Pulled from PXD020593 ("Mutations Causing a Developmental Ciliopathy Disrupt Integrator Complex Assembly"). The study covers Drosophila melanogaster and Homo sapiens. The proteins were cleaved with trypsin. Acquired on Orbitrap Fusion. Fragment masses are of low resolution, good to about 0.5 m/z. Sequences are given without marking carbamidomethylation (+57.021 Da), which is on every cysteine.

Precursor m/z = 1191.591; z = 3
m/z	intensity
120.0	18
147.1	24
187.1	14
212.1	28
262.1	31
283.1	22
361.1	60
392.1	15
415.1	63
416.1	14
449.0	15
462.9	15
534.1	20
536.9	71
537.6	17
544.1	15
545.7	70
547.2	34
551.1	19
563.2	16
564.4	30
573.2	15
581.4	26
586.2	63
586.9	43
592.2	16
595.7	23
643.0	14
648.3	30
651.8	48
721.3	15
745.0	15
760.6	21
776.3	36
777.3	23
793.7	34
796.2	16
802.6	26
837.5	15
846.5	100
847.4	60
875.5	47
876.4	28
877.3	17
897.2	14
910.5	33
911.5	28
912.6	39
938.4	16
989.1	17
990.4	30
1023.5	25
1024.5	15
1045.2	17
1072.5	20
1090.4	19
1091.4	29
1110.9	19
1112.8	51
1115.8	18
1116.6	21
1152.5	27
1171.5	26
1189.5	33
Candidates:
1. VIAAAHNVVNTVLGEDFMPNAEQELDFTSVVDK (99%)
PTMs: none | Chemical formula: C157H246N40O53S | Calculated mass: 3571.7505 Da | Backbone bonds with an ion: 18 of 32 | Protein's organism: Drosophila melanogaster | Order not shown by the fragments: V1-H6, N7-V8, N10-T11, G14-E15, F17-M18, N20-Q23, D26-F27, S29-V30
Assigned peaks:
147.1,y1
262.1,y2
361.1,y3
547.2,y5
648.3,y6
910.5,y8
1023.5,y9
1152.5,y10
846.5,y15²⁺
563.2,b6
776.3,b8
875.5,b9
1090.4,b11
545.7,b11²⁺
1189.5,b12
651.8,b13²⁺
745.0,b15²⁺
802.6,b16²⁺
990.4,b19²⁺
1072.5,b11-H2O
1171.5,b12-H2O
120.0,imm(F)
876.4,b9 13C
1024.5,y9 13C